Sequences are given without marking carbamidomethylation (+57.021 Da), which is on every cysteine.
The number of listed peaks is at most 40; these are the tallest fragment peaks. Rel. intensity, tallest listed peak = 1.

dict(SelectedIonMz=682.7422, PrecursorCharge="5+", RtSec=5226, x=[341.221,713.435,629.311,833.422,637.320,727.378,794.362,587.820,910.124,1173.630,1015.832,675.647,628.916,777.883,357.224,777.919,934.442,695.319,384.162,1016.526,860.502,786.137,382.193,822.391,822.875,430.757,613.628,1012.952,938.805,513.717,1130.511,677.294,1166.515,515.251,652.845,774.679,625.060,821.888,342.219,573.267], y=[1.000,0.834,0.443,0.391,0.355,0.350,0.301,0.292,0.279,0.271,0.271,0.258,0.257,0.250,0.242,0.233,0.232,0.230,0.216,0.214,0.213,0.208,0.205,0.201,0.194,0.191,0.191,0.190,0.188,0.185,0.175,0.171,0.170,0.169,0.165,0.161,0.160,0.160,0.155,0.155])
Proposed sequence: IVGPDNSPYADHIFTLDIHMPTDFPFKPPK
Conf.: 60%
Next best: none found
Measured neutral mass: 3408.675 Da
Peak identities: [(341.22, "y3"), (357.22, "y6++"), (382.19, "internal-IHM"), (430.76, "y7++"), (628.92, "y27^5"), (652.85, "y11++"), (713.44, "y6"), (777.92, "y13++"), (860.50, "y7"), (938.81, "y24+++"), (1173.63, "y10")]

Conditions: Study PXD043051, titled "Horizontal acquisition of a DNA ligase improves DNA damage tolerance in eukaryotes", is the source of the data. Sample source (organism): Adineta vaga. Conditions of this sample: material: whole animal soluble protein extract. The protease used was trypsin. Which instrument? timsTOF Pro.